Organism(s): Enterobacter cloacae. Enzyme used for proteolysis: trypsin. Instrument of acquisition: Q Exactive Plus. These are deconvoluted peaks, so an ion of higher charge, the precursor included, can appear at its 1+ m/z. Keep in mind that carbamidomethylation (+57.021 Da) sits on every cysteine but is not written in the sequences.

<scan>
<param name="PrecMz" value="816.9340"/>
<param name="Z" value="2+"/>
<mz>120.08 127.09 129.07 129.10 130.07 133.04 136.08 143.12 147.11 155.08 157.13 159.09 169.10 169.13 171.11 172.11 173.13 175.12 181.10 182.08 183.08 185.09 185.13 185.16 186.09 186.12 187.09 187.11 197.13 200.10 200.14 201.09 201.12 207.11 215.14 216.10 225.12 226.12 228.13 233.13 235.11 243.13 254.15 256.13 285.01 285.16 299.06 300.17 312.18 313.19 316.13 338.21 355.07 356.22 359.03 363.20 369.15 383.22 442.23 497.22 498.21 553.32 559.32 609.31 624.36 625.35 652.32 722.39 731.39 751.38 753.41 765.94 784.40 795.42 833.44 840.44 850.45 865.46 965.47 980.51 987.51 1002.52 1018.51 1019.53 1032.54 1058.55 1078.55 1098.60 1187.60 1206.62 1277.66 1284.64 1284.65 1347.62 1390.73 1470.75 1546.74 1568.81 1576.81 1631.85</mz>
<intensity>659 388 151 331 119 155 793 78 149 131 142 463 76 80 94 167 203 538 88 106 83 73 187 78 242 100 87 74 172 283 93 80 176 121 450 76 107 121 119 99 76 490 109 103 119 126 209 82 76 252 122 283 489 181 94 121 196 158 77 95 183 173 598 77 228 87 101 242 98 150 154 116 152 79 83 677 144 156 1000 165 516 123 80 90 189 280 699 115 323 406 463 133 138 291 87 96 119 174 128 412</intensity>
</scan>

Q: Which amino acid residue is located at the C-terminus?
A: Arginine [R].

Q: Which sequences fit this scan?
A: EILAQLS[Formyl]QYPVSTR, probability 90%

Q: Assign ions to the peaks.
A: {"965.47": "y8", "136.08": "imm Y", "1078.55": "y9", "559.32": "y5", "175.12": "y1", "243.13": "b2", "1277.66": "y11", "215.14": "a2", "1206.62": "y10", "338.21": "b3-H2O", "313.19": "int. LAQ", "722.39": "y6", "356.22": "b3", "850.45": "y7", "363.20": "y3", "225.12": "b2-H2O", "1390.73": "y12"}

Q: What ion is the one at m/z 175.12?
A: m/z 175.12 is assigned as y1, that is, the last residue (R), charge 1+.

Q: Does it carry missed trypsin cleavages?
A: Count: 0.

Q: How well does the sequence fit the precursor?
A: The mass error is +1.0 ppm, as the calculated m/z is 816.9332.